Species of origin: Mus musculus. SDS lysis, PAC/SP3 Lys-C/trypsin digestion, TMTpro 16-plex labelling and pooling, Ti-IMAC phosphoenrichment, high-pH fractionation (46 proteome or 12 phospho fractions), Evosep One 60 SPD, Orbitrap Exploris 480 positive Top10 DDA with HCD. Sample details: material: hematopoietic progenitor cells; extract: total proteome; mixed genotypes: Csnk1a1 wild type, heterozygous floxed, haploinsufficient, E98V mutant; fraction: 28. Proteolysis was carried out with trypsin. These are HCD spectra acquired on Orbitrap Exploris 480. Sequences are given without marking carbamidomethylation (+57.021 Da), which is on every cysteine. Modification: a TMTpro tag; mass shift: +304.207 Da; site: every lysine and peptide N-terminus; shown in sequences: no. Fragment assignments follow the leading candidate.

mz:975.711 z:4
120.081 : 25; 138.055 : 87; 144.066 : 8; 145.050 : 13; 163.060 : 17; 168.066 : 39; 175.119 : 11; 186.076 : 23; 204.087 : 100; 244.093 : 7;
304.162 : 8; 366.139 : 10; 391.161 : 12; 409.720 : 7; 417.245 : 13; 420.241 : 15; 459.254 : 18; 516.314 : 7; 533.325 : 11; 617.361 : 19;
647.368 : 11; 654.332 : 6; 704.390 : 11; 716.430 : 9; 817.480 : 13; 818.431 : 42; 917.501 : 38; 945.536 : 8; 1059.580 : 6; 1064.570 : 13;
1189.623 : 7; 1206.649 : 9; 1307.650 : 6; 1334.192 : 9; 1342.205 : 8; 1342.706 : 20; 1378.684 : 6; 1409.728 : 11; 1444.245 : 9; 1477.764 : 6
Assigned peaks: none
Top hit: unknown
Measured neutral mass: 3898.815 Da